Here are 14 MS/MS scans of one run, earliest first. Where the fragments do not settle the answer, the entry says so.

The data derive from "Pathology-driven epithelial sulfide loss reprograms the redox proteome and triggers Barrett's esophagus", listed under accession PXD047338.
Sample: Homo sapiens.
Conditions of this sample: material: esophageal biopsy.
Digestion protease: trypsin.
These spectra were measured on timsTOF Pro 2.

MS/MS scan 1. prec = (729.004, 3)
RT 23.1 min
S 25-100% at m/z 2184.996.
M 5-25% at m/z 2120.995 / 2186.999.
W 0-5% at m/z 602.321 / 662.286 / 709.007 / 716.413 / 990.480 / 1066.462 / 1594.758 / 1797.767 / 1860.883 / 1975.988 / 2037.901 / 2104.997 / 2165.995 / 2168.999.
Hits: {"GRMSM(diox)KEVDEQM(ox)LNVQNK": "unlikely", "GRM(diox)SMKEVDEQM(ox)LNVQNK": "unlikely"}
These differ only in where the modification sits.
Fragment annotation for the first candidate:
  602.321 y5
  1066.462 b9
  662.286 b11^2
  2184.996 prec

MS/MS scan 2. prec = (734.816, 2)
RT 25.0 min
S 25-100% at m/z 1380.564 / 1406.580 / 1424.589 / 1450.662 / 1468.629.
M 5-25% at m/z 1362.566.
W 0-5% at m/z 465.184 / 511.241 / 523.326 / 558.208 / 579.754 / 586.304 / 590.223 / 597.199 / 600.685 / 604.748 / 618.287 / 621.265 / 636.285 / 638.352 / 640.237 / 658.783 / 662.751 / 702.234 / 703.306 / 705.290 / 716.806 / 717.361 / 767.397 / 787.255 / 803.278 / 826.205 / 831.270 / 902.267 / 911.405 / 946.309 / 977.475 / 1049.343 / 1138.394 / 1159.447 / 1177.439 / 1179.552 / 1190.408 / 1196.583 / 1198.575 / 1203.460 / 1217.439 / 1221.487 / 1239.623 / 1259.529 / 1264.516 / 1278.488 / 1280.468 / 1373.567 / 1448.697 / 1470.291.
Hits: {"TM(ox)QDSVEDFKTK + an aluminium ion in place of three protons (+23.958 Da) (site open)": "unlikely"}
Fragment annotation:
  523.326 y4
  638.352 y5
  767.397 y6
  702.234 b6
  831.270 b7
  946.309 b8
  1221.487 b10
  1203.460 b10-18
  1468.629 prec

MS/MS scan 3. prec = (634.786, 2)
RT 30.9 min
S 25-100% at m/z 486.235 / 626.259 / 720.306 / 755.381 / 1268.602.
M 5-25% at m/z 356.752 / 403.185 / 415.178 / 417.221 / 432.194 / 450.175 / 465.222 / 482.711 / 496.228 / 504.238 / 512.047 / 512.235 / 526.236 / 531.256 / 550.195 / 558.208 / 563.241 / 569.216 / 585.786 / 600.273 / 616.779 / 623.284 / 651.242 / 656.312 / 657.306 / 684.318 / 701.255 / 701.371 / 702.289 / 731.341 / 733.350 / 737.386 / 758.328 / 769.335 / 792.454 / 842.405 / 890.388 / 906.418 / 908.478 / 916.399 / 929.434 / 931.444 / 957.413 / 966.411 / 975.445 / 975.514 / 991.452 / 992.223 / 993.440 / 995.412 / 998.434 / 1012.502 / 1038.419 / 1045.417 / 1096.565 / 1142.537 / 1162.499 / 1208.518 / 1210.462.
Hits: {"GAFSSVSM(ox)S(-h2o)GGAGR": "unlikely"}
Fragment annotation:
  417.221 y5
  486.235 y6
  720.306 y8
  906.418 y10
  993.440 y11
  966.411 b11
  656.312 y8-64
  702.289 y8-18
  755.381 y9-64
  975.445 y11-18
  432.194 b5-18
  531.256 b6-18

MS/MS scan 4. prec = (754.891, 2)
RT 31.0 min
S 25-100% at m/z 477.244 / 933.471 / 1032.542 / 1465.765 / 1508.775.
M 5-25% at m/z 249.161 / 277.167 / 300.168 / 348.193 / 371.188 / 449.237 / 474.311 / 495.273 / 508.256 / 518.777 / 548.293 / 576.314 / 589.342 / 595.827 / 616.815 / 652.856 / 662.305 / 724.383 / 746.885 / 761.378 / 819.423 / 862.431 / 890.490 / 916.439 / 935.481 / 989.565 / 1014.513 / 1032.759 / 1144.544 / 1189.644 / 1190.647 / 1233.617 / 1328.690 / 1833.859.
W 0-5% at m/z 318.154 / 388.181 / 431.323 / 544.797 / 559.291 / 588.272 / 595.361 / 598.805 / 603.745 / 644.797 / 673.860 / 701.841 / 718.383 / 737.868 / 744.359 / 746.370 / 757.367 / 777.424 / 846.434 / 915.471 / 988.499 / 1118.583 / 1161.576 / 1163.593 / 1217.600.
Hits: {"YLAEVATGDDK(carb)KR": "possible", "YLAEVATGDDKK(carb)R": "possible"}
These differ only in where the modification sits.
Fragment annotation for the first candidate:
  474.311 y3
  589.342 y4
  761.378 y6
  862.431 y7
  933.471 y8
  1032.542 y9
  1161.576 y10
  616.815 y11^2
  348.193 b3
  576.314 b5
  744.359 y6-17
  915.471 y8-18
  916.439 y8-17
  1014.513 y9-18
  508.256 y9-17^2
  1144.544 y10-17
  1328.690 y12-17
  249.161 a2
  746.370 prec-17^2
  1508.775 prec

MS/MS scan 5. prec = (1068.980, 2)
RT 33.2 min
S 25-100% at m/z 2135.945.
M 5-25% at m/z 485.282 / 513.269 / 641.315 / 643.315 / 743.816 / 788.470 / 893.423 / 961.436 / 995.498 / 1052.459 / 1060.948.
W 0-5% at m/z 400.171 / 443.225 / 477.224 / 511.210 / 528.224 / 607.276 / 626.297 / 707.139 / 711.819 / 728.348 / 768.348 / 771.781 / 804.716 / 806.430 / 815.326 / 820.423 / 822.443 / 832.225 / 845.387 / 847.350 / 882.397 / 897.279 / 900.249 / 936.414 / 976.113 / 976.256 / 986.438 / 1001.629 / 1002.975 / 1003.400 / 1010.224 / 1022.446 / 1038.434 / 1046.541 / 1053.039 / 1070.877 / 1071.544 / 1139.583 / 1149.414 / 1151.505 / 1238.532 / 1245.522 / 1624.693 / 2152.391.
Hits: {"VDNALQSGNSQ(deam)ESVTEQDSK": "probable"}
Fragment annotation:
  477.224 y4
  893.423 y8
  1022.446 y9
  1151.505 y10
  1238.532 y11
  1624.693 y15
  513.269 b5
  641.315 b6
  728.348 b7
  986.438 b10
  768.348 b8-17
  882.397 b9-17

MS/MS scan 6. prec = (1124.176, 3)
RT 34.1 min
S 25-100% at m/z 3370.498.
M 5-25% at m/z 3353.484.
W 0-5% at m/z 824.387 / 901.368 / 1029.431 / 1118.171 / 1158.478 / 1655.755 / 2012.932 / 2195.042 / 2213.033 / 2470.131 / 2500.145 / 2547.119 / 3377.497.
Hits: {"AHQTGETVTGSGTQTQAGATQTVE(me)QDSSHQTGR": "unlikely", "AHQTGETVTGSGTQTQAGATQTVEQD(me)SSHQTGR": "unlikely"}
These differ only in where the modification sits.
Fragment annotation for the first candidate:
  824.387 b8
  1655.755 b17
  2012.932 b21
  2213.033 b23
  2195.042 b23-18
  1118.171 prec-18^3

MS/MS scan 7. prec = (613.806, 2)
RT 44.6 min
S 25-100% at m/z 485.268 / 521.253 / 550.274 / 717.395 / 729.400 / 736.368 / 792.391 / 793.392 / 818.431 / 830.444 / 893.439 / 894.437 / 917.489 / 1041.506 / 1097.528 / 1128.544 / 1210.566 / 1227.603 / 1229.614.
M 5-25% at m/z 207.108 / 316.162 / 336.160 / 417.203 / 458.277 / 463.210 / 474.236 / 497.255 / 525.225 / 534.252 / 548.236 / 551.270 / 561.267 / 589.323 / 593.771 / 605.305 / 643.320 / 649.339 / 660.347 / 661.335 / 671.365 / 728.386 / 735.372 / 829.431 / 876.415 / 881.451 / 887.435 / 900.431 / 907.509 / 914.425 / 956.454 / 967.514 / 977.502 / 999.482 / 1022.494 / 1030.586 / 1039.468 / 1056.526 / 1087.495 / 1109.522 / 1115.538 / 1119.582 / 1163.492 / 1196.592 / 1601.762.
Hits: {"VSFTGSVPTGM(ox)K": "unlikely"}
Fragment annotation:
  735.372 y7
  792.391 y8
  893.439 y9
  485.268 y5-64
  876.415 y9-17
  1022.494 y10-18
  1109.522 y11-18
  316.162 b3-18
  474.236 b5-18
  561.267 b6-18
  660.347 b7-18
  605.305 prec-17^2

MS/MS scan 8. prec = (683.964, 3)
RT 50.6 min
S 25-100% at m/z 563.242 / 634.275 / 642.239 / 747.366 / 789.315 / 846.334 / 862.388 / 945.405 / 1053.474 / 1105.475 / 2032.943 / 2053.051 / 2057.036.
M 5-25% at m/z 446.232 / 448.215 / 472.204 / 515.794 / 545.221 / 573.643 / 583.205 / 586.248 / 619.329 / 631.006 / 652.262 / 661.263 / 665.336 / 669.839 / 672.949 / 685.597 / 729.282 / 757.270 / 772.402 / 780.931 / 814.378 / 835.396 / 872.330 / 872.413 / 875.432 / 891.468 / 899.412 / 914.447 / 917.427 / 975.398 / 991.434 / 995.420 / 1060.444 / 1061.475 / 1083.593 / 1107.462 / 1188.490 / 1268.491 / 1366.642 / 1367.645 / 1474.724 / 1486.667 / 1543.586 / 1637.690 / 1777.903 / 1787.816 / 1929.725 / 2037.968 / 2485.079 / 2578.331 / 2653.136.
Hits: {"GDRSED(-h2o)FGVNEDLADSDAR": "unlikely", "GD(-h2o)RSEDFGVNEDLADSDAR": "unlikely", "GDRS(-h2o)EDFGVNEDLADSDAR": "unlikely", "GDRSE(-h2o)DFGVNEDLADSDAR": "unlikely"}
These differ only in where the modification sits.
Fragment annotation for the first candidate:
  448.215 y4
  563.242 y5
  634.275 y6
  747.366 y7
  862.388 y8
  991.434 y9
  1105.475 y10
  789.315 b7
  846.334 b8
  945.405 b9
  1188.490 b11
  652.262 b12^2
  472.204 int. NEDL

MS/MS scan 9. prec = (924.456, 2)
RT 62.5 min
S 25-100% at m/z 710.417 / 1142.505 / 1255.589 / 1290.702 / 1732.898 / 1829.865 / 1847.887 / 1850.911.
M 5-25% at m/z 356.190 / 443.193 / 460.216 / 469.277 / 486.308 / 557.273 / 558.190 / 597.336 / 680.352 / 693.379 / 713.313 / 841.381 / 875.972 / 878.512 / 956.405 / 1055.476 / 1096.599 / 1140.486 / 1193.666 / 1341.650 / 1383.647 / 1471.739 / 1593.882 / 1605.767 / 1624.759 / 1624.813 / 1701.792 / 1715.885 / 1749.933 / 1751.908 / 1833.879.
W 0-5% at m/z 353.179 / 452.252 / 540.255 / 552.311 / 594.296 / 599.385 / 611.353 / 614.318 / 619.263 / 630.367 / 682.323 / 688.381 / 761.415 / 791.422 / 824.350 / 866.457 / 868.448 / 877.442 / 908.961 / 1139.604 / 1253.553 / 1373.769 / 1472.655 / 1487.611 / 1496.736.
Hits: {"QTFT(ph)PPPQLQQQQVK": "possible", "QT(ph)FTPPPQLQQQQVK": "unlikely"}
These differ only in where the modification sits.
Fragment annotation for the first candidate:
  630.367 y5
  1096.599 y9
  1193.666 y10
  597.336 y10^2
  1290.702 y11
  1471.739 y12
  558.190 b4
  1701.792 b14
  1373.769 y12-98
  460.216 b4-98
  557.273 b5-98

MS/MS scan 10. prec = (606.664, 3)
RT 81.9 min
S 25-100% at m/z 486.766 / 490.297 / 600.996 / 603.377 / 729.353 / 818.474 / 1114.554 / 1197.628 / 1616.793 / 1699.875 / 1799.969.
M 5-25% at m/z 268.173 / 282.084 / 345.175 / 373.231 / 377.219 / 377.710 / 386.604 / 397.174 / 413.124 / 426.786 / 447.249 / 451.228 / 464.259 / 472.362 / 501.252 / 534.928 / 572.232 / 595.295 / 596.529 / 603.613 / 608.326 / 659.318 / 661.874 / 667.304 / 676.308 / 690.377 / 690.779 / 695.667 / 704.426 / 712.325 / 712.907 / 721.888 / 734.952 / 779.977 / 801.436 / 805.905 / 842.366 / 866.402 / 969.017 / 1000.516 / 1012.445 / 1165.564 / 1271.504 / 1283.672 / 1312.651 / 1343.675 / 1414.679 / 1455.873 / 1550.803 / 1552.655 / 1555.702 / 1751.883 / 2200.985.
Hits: {"RKGTDVN(-nh3)VFNTILTTR": "unlikely"}
Fragment annotation:
  377.219 y3
  490.297 y4
  603.377 y5
  704.426 y6
  818.474 y7
  1000.516 b9
  1114.554 b10
  801.436 y7-17
  268.173 b2-17
  600.996 prec-17^3

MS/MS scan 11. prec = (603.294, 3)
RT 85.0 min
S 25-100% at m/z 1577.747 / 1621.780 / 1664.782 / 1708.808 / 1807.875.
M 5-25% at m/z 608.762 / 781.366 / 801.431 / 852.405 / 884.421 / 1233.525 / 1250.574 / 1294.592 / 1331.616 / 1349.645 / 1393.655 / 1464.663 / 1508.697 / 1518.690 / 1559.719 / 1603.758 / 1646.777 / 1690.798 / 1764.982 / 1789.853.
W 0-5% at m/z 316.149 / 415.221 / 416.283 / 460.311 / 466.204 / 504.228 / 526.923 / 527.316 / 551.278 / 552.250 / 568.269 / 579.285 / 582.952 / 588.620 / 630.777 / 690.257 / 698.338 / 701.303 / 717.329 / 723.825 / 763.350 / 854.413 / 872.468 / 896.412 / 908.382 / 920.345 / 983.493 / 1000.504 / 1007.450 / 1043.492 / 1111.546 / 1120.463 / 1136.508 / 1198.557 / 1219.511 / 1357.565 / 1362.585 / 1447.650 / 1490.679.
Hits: unassigned

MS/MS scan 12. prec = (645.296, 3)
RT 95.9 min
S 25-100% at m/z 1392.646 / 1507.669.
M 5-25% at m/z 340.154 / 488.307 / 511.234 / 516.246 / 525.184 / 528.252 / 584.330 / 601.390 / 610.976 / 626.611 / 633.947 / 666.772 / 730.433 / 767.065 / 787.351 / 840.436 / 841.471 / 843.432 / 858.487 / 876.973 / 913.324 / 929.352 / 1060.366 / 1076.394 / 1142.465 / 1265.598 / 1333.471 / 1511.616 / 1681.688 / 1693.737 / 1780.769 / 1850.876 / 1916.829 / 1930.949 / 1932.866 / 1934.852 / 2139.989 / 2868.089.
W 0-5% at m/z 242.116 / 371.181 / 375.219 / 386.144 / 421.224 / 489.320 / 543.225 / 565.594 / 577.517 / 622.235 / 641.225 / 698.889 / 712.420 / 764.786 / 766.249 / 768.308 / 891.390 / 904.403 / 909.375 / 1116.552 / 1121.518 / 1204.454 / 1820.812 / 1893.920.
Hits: {"M(ox)QQQLDEYQELLDIK, carrying an aluminium ion in place of three protons (+23.958 Da) at an undetermined site": "possible"}
Fragment annotation:
  375.219 y3
  488.307 y4
  601.390 y5
  730.433 y6
  858.487 y7
  913.324 b7
  1076.394 b8
  1204.454 b9
  1333.471 b10
  712.420 y6-18
  841.471 y7-17
  386.144 b3-18

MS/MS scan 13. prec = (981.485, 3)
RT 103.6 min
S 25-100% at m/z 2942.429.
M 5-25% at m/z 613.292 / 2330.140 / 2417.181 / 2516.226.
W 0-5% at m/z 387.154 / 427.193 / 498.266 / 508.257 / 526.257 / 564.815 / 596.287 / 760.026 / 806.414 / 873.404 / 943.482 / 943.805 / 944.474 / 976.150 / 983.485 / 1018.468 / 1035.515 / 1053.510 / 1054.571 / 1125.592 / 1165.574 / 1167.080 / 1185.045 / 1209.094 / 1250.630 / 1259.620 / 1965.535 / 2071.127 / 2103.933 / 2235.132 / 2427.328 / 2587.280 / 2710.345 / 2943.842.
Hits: {"GGPGSAVSPYPTFNPSSDVAALHK(fo)AIM(ox)VK": "unlikely"}
Fragment annotation:
  1054.571 y9
  1035.515 y19^2
  2330.140 y21
  1165.574 y21^2
  2417.181 y22
  1209.094 y22^2
  2516.226 y23
  2587.280 y24
  427.193 b6
  526.257 b7
  613.292 b8
  873.404 b10
  508.257 b7-18
  1053.510 b12-18
  2942.429 prec

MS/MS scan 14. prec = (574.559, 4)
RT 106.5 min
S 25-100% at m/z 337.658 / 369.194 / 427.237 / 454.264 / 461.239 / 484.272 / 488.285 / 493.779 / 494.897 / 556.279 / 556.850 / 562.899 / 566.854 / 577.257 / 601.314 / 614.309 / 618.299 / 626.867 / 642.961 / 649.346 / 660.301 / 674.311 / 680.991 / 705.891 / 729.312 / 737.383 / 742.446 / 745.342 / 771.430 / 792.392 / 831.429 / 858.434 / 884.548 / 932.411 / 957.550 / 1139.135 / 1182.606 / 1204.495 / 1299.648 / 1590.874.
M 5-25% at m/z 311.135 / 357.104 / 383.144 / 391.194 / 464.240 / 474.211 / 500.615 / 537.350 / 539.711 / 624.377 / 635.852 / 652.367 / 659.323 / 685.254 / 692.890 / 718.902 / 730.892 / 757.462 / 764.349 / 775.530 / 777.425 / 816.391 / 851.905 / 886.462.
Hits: {"KEGFDPAIVKDPLFYLDAQK as its M+1 isotope": "probable"}
Fragment annotation:
  461.239 y4
  737.383 y6
  369.194 y6^2
  718.902 y12^2
  577.257 b5
  674.311 b6
  337.658 b6^2
  745.342 b7
  858.434 b8
  649.346 b12^2
  705.891 b13^2
  1182.606 b11-18
  454.264 int. KDPL